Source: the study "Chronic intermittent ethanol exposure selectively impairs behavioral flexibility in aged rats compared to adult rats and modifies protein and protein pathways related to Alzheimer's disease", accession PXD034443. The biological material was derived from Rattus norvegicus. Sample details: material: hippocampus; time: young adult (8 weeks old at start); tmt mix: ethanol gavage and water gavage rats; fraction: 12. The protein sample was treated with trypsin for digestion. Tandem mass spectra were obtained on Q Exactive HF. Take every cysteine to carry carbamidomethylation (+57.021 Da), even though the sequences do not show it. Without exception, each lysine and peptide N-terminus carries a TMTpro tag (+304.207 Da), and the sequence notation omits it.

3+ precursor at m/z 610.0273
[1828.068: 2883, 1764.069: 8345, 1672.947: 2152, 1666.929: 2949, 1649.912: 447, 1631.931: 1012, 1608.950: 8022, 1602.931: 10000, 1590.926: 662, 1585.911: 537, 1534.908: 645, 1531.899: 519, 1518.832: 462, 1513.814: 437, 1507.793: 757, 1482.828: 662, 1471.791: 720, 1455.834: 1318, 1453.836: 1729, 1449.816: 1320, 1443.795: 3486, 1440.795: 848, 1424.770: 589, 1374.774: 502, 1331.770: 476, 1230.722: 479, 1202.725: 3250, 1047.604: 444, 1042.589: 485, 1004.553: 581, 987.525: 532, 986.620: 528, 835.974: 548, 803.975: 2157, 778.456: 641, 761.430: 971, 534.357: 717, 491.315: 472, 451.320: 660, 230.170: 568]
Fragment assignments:
451.320  y1
491.315  b2
534.357  y2-CH4SO
761.430  b4-NH3
778.456  b4
986.620  y6-CH4SO
987.525  b6-NH3
1004.553  b6
1202.725  a8
1230.722  b8
1828.068  parent
Proposed peptides:
- SVMRPELIM(ox)K, probability 85%
Mods: oxidation on M9; Elemental formula: C68[13C]14H144N16[15N]4O21S2; Monoisotopic mass: 1827.0607 Da; Mass error: -0.4 ppm; Explained intensity: 18%; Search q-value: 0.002; Source protein: V-type proton ATPase 16 kDa proteolipid subunit c (Atp6v0c, P63081); Location: 45-54; Observed mass: 1827.060 Da; Specificity: one end was not made by the enzyme; Stretches of unproven order: S1-V2, M3-R4, P5-E6